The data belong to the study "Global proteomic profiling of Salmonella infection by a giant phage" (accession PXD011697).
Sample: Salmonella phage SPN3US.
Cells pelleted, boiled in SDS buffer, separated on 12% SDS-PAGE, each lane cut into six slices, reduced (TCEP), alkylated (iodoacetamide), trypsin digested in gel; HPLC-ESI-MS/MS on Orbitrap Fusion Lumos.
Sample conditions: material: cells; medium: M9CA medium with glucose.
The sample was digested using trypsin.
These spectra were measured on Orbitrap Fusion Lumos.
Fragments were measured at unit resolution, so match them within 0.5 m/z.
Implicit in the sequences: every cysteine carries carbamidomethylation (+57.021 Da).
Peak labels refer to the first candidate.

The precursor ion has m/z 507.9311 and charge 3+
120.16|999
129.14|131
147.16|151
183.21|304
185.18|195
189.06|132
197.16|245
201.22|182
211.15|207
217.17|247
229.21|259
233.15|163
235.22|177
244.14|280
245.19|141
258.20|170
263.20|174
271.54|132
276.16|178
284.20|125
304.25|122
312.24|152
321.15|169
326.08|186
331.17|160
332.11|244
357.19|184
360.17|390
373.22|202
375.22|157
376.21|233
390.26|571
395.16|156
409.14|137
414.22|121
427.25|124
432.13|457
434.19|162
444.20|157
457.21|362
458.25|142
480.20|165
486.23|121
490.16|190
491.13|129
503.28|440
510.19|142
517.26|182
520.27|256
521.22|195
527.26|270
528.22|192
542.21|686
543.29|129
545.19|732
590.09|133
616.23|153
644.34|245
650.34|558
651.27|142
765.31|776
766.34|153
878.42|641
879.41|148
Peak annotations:
147.16 y1 +K
276.16 y2 +E
390.26 y3 +N
503.28 y4 +I
650.34 y5 +F
765.31 y6 +D
878.42 y7 +L
189.06 b2 +TS
432.13 b4 +DQ
545.19 b5 +L
644.34 b6 +V
510.19 b9++ +LDF
486.23 y4-NH3
527.26 b5-H2O
517.26 a5
120.16 immonium F
651.27 y5 isotope
766.34 y6 isotope
879.41 y7 isotope
Likeliest peptide: TSDQLVLDFINEK
Match probability: 0.99
Alternative assignments: none
Mods: none
Theoretical neutral mass: 1520.7722 Da
Share of listed intensity explained: 44%
Bond coverage: 10 of 12
Source protein: Virion structural protein (SPN3US_0141, G5DEN4)
Location: 7-19
Precursor neutral mass: 1520.771 Da
Residues whose order the peaks leave open: T1-S2, D3-Q4